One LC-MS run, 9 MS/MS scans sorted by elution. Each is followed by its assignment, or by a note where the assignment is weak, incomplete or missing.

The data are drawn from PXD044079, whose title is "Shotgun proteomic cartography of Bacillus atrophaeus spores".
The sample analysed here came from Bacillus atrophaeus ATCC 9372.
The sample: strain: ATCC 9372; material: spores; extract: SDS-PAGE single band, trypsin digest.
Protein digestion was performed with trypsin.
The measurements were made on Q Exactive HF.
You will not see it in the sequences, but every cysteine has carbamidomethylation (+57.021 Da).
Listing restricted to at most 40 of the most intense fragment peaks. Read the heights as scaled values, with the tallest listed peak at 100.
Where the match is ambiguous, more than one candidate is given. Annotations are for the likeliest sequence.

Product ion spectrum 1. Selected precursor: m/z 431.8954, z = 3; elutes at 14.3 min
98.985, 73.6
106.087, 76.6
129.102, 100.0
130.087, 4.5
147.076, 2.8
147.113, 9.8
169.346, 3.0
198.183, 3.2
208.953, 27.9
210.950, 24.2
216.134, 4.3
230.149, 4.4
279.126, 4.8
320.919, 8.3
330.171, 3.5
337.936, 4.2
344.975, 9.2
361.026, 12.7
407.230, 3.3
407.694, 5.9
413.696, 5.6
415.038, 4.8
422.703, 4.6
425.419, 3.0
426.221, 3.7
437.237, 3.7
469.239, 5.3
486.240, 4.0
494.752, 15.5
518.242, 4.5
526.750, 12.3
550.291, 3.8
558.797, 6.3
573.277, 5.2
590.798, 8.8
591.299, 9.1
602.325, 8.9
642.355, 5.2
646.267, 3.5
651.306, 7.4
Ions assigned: 147.113 = y1, 407.230 = y3, 651.306 = y5, 469.239 = y8++, 526.750 = y9++, 590.798 = y10++, 129.102 = y1-H2O, 130.087 = y1-NH3, 230.149 = y2-CH4SO, 437.237 = y8-CH4SO++, 494.752 = y9-CH4SO++, 518.242 = y9-NH3++, 558.797 = y10-CH4SO++, 426.221 = prec-NH3+++, 591.299 = y10++ isotope
Interpretation: LKDASKEDIM[+15.9949]K
Conf.: very likely
Chemical formula: C54H96N14O20S | Theoretical neutral mass: 1292.6646 Da | Matched intensity: 39% | Source protein: Glycerol dehydrogenase (gldA, A0ABM5LTC0) | Organism: Bacillus atrophaeus | Precursor neutral mass: 1292.664 Da

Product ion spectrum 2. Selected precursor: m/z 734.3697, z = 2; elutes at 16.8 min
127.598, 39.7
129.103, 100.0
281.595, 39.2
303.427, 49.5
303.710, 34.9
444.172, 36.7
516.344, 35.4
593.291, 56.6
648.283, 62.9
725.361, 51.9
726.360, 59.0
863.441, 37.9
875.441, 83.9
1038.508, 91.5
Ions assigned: 648.283 = y5, 875.441 = y7, 1038.508 = y8, 593.291 = b5, 129.103 = y1-H2O, 725.361 = prec-H2O++
Interpretation: VSDKYKVEENEK
Conf.: very likely
Chemical formula: C63H102N16O24 | Theoretical neutral mass: 1466.7253 Da | Matched intensity: 57% | Source protein: Phosphoglucosamine mutase (glmM, A0ABN3ZIP0) | Organism: Bacillus atrophaeus | Precursor neutral mass: 1466.725 Da

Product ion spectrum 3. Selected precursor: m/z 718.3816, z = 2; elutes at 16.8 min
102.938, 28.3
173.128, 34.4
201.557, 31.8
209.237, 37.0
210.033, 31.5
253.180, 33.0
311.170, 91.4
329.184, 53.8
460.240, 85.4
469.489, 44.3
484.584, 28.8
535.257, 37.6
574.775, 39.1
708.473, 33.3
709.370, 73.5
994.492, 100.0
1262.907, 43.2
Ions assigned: 460.240 = y4, 994.492 = y9, 329.184 = b3, 311.170 = b3-H2O, 173.128 = a2, 709.370 = prec-H2O++
Interpretation: VTQIGPDHKPSEK
Conf.: very likely
Chemical formula: C62H102N18O21 | Theoretical neutral mass: 1434.7467 Da | Matched intensity: 53% | Source protein: acetyl-CoA C-acyltransferase (BATR1942_14335, A0ABM5M0X5) | Organism: Bacillus atrophaeus | Precursor neutral mass: 1434.749 Da

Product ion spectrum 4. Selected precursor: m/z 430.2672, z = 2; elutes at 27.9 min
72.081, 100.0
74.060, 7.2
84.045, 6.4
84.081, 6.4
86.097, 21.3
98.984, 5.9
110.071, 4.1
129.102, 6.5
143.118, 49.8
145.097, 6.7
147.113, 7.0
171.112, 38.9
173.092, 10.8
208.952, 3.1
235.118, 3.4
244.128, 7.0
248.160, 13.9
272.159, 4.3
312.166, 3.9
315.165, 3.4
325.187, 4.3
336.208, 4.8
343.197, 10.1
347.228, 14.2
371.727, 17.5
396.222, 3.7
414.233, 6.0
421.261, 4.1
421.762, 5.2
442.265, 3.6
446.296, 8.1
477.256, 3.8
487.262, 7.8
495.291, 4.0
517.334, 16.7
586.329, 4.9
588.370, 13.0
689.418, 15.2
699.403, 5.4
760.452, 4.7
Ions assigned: 147.113 = y1, 248.160 = y2, 347.228 = y3, 446.296 = y4, 517.334 = y5, 588.370 = y6, 689.418 = y7, 760.452 = y8, 171.112 = b2, 272.159 = b3, 343.197 = b4, 414.233 = b5, 129.102 = y1-H2O, 336.208 = y7-H2O++, 371.727 = y8-H2O++, 325.187 = b4-H2O, 396.222 = b5-H2O, 495.291 = b6-H2O, 143.118 = a2, 421.261 = prec-H2O++, 145.097 = internal-AT-CO, 173.092 = internal-AT, 244.128 = internal-ATA, 315.165 = internal-ATAA, 72.081 = immonium V, 74.060 = immonium T, 84.081 = immonium K-NH3
Interpretation: VATAAVVTK
Conf.: near certain
Chemical formula: C38H70N10O12 | Theoretical neutral mass: 858.5175 Da | Matched intensity: 83% | Source protein: 2-methylcitrate dehydratase (prpD, A0ABM5LYS3) | Organism: Bacillus atrophaeus | Precursor neutral mass: 858.520 Da

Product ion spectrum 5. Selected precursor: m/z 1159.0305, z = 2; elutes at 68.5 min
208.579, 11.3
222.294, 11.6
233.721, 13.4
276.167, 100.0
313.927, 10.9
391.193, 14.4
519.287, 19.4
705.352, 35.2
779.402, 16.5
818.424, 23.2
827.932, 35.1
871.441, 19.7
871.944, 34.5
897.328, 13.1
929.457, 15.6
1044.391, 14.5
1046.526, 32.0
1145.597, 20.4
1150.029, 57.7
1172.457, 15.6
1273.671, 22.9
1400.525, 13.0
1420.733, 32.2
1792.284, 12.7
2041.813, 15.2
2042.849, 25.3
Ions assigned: 276.167 = y2, 391.193 = y3, 519.287 = y4, 705.352 = y6, 818.424 = y7, 1145.597 = y10, 1273.671 = y11, 1420.733 = y12, 779.402 = y13++, 827.932 = y14++, 871.441 = y15++, 897.328 = b8, 1044.391 = b9, 1172.457 = b10, 1150.029 = prec-H2O++, 871.944 = y15++ isotope
Interpretation: ETDDDSPHFQVEVIGEKDTR
Conf.: near certain
Chemical formula: C97H149N27O39 | Theoretical neutral mass: 2316.0506 Da | Matched intensity: 75% | Source protein: DUF2278 family protein (BATR1942_13790, A0ABM5M0W9) | Organism: Bacillus atrophaeus | Precursor neutral mass: 2316.046 Da

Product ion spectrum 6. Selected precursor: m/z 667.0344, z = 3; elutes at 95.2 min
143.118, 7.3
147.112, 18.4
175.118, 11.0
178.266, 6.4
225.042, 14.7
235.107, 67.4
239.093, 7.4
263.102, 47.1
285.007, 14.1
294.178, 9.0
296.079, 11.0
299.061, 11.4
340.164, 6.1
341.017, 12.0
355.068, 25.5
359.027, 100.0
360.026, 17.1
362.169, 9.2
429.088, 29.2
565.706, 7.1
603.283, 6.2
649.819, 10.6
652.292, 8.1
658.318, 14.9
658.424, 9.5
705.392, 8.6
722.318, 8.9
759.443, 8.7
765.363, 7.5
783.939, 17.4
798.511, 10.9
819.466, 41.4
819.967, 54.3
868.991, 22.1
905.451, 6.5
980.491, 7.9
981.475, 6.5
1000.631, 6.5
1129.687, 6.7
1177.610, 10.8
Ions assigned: 147.112 = y1, 658.424 = y6, 1000.631 = y9, 1129.687 = y10, 783.939 = y14++, 819.466 = y15++, 868.991 = y16++, 263.102 = b2, 362.169 = b3, 235.107 = a2, 819.967 = y15++ isotope
Interpretation: DFVANVSHELKTPITSIK
Conf.: very likely
Chemical formula: C90H147N23O28 | Theoretical neutral mass: 1998.0786 Da | Matched intensity: 43% | Source protein: histidine kinase (BATR1942_12335, A0ABM5LZR2) | Organism: Bacillus atrophaeus | Precursor neutral mass: 1998.081 Da

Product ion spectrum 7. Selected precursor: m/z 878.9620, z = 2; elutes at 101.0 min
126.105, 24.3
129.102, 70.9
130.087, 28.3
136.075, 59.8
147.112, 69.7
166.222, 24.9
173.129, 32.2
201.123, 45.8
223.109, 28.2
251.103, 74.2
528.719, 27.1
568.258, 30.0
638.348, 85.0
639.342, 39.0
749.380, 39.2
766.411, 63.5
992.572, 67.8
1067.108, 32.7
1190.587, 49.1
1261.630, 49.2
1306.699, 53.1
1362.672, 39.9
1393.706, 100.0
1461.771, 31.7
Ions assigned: 147.112 = y1, 638.348 = y6, 766.411 = y7, 992.572 = y9, 1306.699 = y12, 1393.706 = y13, 251.103 = b2, 129.102 = y1-H2O, 130.087 = y1-NH3, 749.380 = y7-NH3, 223.109 = a2, 173.129 = internal-SI-CO, 201.123 = internal-SI, 136.075 = immonium Y
Interpretation: YSISGEQLLQGGYTIK
Conf.: very likely
Chemical formula: C79H125N19O26 | Theoretical neutral mass: 1755.9043 Da | Matched intensity: 70% | Source protein: Penicillin-binding protein 1 (BATR1942_02680, A0ABN3Z7L4) | Organism: Bacillus atrophaeus | Precursor neutral mass: 1755.909 Da

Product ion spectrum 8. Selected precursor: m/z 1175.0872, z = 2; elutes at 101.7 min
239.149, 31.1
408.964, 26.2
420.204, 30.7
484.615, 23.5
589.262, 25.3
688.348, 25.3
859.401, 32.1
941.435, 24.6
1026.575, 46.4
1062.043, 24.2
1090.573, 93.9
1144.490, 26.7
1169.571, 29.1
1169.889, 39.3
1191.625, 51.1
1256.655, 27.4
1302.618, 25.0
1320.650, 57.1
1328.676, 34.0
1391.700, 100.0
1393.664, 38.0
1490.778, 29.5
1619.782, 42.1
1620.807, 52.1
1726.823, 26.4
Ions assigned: 1090.573 = y10, 1191.625 = y11, 1320.650 = y12, 1391.700 = y13, 1490.778 = y14, 859.401 = b8, 1026.575 = y10-CH4SO, 941.435 = b9-NH3
Interpretation: TLNACGIEVAETPSVM[+15.9949]GETLIK
Conf.: toss-up
Precursor neutral mass: 2348.160 Da

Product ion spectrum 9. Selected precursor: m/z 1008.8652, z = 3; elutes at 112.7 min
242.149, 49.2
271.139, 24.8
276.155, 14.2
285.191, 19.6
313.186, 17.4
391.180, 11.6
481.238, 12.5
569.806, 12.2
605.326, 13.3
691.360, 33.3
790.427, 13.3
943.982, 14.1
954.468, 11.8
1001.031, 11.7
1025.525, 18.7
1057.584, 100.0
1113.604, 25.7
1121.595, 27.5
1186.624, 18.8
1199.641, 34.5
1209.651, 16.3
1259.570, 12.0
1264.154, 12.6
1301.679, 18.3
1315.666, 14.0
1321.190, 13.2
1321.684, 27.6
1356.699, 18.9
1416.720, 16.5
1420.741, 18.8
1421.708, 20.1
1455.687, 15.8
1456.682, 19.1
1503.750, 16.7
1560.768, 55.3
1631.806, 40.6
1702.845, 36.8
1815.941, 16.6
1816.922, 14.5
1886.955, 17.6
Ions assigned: 276.155 = y2, 391.180 = y3, 691.360 = y6, 790.427 = y7, 1057.584 = y10, 1186.624 = y11, 1315.666 = y12, 1416.720 = y13, 1503.750 = y14, 1560.768 = y15, 1631.806 = y16, 1702.845 = y17, 1815.941 = y18, 1886.955 = y19, 943.982 = y19++, 1121.595 = y22++, 1199.641 = y24++, 1264.154 = y25++, 1321.190 = y26++, 1356.699 = y27++, 1420.741 = y29++, 242.149 = b3, 313.186 = b4, 1025.525 = b11, 1209.651 = b13, 481.238 = b6-NH3, 285.191 = a4, 1321.684 = y26++ isotope
Interpretation: AIGAANEGVELLALAAGSTEEPGLVTAKDEK
Conf.: near certain
Chemical formula: C130H218N34O48 | Theoretical neutral mass: 3023.5663 Da | Matched intensity: 78% | Source protein: Catalase (BATR1942_17545, A0ABM5M350) | Organism: Bacillus atrophaeus | Precursor neutral mass: 3023.574 Da